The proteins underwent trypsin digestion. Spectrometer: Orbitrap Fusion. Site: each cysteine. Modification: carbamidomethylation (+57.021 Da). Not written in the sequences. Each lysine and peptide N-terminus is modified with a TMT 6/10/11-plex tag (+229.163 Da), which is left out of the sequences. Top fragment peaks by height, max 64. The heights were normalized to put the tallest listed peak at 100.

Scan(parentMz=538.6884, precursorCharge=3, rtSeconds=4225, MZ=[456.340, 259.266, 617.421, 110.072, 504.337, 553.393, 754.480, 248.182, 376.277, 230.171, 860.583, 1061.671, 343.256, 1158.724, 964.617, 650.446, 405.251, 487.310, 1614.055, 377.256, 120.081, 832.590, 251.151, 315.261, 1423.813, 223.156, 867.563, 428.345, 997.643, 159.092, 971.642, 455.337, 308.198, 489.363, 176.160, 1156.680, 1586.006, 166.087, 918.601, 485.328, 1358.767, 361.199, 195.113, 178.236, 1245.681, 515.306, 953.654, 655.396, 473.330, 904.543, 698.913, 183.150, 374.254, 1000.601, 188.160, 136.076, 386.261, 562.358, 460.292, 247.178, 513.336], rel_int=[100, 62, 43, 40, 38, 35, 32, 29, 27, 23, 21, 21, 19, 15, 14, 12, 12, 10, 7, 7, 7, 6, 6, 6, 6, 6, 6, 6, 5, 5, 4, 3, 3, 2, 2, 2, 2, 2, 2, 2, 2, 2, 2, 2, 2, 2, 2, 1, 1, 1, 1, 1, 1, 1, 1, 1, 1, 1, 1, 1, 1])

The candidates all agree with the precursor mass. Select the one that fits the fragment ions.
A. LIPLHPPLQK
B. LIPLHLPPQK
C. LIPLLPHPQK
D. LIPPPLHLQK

D fits best. Matching the b and y ions to the spectrum gives 9 for A, 7 for B, 7 for C and 14 for D.

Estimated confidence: very strong, 99%
Matched peaks: 110.072 (immonium H); 195.113 (int(PP)); 223.156 (int(LH-CO)); 230.171 (intact tag); 251.151 (int(LH)); 308.198 (int(IPP)); 315.261 (a1); 343.256 (b1); 376.277 (y1); 405.251 (int(IPPP)); 428.345 (a2); 456.340 (b2); 487.310 (y2-NH3); 504.337 (y2); 553.393 (b3); 617.421 (y3); 650.446 (b4); 655.396 (int(PPPLHL)); 754.480 (y4); 832.590 (a6); 860.583 (b6); 867.563 (y5); 964.617 (y6); 997.643 (b7); 1061.671 (y7); 1158.724 (y8); 1614.055 (prec)